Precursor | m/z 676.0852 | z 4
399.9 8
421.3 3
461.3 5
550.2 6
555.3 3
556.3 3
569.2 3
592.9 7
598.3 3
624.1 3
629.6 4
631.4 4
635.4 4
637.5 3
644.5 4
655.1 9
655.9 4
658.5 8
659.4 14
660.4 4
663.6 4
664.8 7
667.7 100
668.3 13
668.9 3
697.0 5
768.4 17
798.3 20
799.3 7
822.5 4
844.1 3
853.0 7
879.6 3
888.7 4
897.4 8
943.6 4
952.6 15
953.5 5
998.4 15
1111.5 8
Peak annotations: 644.5 is y6 | 798.3 is y8 | 399.9 is y8^2 | 655.1 is y14^2 | 697.0 is b13^2 | 853.0 is b17^2 | 888.7 is b18^2 | 952.6 is b19^2 | 667.7 is b20^3 | 799.3 is y8 isotope
Putative IDs: {"LHNDQLGTAQSNLPTGGAQPGPSTDPK": "fairly high, 90%"}
Mods: none
Error: +0.5 ppm
Matched intensity: 51%
Bonds covered: 6 of 26
Observed mass: 2700.312 Da
Order not shown by the fragments: L1-L13, P14-G17, P22-K27

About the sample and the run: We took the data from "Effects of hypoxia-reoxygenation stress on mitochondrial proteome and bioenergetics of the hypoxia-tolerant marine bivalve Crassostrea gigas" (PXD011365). In terms of species, the sample is from Magallana gigas. Sample details: material: gill mitochondria; extract: phosphoprotein-enriched mitochondrial proteins. The peptides result from digestion with trypsin. MS2 resolution: low (0.5 m/z tolerance).